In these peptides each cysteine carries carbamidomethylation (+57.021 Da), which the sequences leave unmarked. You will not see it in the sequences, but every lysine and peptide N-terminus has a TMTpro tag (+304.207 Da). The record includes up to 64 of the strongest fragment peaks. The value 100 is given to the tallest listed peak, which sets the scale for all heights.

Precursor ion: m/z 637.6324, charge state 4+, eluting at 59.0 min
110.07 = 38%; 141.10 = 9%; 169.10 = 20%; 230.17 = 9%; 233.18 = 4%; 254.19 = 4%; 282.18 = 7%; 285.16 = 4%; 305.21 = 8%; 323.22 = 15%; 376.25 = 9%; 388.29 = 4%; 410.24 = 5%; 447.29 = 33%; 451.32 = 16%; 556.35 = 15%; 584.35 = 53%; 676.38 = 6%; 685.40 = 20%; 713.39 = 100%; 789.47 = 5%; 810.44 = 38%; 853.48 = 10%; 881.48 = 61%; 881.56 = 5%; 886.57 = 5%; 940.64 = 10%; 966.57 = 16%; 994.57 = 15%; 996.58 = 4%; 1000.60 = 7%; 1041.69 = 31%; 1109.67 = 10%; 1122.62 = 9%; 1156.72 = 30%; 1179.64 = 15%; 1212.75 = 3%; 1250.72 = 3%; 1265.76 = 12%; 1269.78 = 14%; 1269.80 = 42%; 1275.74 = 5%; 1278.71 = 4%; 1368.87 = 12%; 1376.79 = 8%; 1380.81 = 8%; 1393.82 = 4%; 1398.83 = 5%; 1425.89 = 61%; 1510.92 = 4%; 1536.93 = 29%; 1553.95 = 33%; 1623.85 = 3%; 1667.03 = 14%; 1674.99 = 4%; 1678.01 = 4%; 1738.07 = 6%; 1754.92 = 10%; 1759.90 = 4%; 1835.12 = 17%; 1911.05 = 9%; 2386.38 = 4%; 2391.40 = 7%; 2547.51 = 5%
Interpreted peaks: 451.32 y1 +K; 940.64 y3 +GK; 1041.69 y4 +T; 1156.72 y5 +D; 1269.80 y6 +L; 1368.87 y7 +V; 1425.89 y8 +G; 1553.95 y9 +Q; 1667.03 y10 +I; 556.35 y10^3; 1738.07 y11 +A; 1835.12 y12 +P; 376.25 b1 +A; 447.29 b2 +A; 584.35 b3 +H; 713.39 b4 +E; 810.44 b5 +P; 881.48 b6 +A; 994.57 b7 +I; 1122.62 b8 +Q; 1179.64 b9 +G; 1278.71 b10 +V; 1536.93 y9-NH3; 685.40 a4; 853.48 a6; 966.57 a7; 1250.72 a10; 2547.51 prec; 141.10 int. PA-CO; 169.10 int. PA; 282.18 int. PAI; 285.16 int. QGV; 410.24 int. PAIQ; 110.07 immonium H; 305.21 intact tag
Plausible peptides:
1) AAHEPAIQGVLDTGKK, near certain, 99%
Chemical formula: C95[13C]21H194N24[15N]6O32
Precursor error: +0.1 ppm
Share of listed intensity explained: 81%
Neutral mass: 2546.500 Da
Termini: one end was not made by the enzyme
Order not shown by the fragments: G14-K15

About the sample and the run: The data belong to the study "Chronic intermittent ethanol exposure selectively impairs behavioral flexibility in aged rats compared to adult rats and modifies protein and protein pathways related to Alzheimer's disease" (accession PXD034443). The sample was taken from Rattus norvegicus. The sample: material: hippocampus; time: young adult (8 weeks old at start); tmt mix: ethanol gavage and water gavage rats; fraction: 6. Proteins were digested with trypsin. The measurements were made on Q Exactive HF.